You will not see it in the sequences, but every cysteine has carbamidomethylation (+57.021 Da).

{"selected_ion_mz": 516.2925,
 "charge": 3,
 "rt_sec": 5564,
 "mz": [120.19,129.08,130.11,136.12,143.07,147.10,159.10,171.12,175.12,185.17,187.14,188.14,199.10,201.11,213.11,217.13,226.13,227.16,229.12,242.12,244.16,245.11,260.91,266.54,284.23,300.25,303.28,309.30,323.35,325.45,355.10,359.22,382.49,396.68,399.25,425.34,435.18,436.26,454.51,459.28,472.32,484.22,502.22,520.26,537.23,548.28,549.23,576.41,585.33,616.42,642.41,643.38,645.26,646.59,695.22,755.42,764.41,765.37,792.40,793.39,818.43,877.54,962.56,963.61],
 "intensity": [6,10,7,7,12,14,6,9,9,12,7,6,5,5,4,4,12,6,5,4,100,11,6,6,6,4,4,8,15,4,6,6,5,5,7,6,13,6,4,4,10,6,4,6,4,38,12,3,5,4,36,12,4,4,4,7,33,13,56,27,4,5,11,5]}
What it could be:
  YRDLPFIGLLDPK	99%
Modifications: none | Explained intensity: 59% | Backbone bonds with an ion: 10 of 12 | Species: Mycolicibacterium smegmatis
Peak assignments: {"y1": 147.10, "y2": 244.16, "y3": 359.22, "y4": 472.32, "y5": 585.33, "y6": 642.41, "y7": 755.42, "b3": 435.18, "b4": 548.28, "b5": 645.26, "b5 2+": 323.35, "b6": 792.40, "b6 2+": 396.68, "b8": 962.56, "y1-H2O": 129.08, "y2-H2O": 226.13, "F immonium": 120.19, "b4 isotope": 549.23, "y6 isotope": 643.38, "b6 isotope": 793.39, "b8 isotope": 963.61}

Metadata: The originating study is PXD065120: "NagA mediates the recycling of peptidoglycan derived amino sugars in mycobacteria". Source organism: Mycolicibacterium smegmatis. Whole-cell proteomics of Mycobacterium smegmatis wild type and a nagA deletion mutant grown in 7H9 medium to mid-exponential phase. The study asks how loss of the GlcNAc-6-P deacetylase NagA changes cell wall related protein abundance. Conditions of this sample: material: whole cells; medium: Middlebrook 7H9; time: mid-exponential phase (OD600 0.8); genotype: wild type. The enzyme used for digestion was trypsin. Analysis was carried out on Orbitrap Fusion. Fragment tolerance: 0.5 m/z.